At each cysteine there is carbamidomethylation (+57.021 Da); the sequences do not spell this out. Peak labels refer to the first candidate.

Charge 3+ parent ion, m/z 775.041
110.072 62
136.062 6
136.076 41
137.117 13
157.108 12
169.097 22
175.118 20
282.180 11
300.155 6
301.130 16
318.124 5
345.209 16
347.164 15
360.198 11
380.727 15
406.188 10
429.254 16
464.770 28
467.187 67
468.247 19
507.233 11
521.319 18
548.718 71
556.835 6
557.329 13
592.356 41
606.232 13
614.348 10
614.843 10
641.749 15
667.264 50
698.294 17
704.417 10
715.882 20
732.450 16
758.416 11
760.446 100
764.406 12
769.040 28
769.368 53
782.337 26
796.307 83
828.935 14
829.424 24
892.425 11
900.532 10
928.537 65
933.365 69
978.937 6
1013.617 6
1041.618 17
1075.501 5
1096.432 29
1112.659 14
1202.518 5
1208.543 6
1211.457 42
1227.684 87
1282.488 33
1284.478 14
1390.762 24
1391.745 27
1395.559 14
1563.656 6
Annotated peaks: 110.07: imm H, 136.08: imm Y, 157.11: y1-H2O, 169.10: int AP, 175.12: y1, 282.18: int PAL, 300.16: int LAD, 301.13: int YH, 318.12: y2-NH3, 345.21: b7^2+, 380.73: b8^2+, 406.19: y3, 429.25: b9^2+, 464.77: b10^2+, 467.19: y7^2+, 468.25: int PALAD, 507.23: y4, 521.32: b5, 548.72: y8^2+, 556.84: b12^2+, 592.36: b6, 606.23: y9^2+, 614.35: b13^2+, 641.75: y10^2+, 667.26: y5, 698.29: y11^2+, 732.45: a8, 760.45: b8, 764.41: b15^2+, 769.04: p-H2O^3+, 769.37: p-NH3^3+, 782.34: y13^2+, 796.31: y6, 828.94: b16^2+, 928.54: b10, 933.37: y7, 978.94: y18^2+, 1041.62: b11, 1075.50: y20-NH3^2+, 1096.43: y8, 1112.66: b12, 1211.46: y9, 1227.68: b13, 1282.49: y10, 1563.66: y13
Top candidate: RPLPGAPAPALADYHECTACR
Estimated confidence: 0.99
Calculated mass: 2322.0998 Da
Bond coverage: 16 of 20
Protein's organism: Homo sapiens

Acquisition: The material is from Homo sapiens. The sample: extract: whole proteome; method: triplex SILAC (light/medium/heavy), basic reversed-phase fractionation, Q Exactive; silac mix: light DMSO, medium lenalidomide 1 uM, heavy lenalidomide 10 uM; fraction: 03. The sample was digested using trypsin. How were the ions fragmented? By HCD.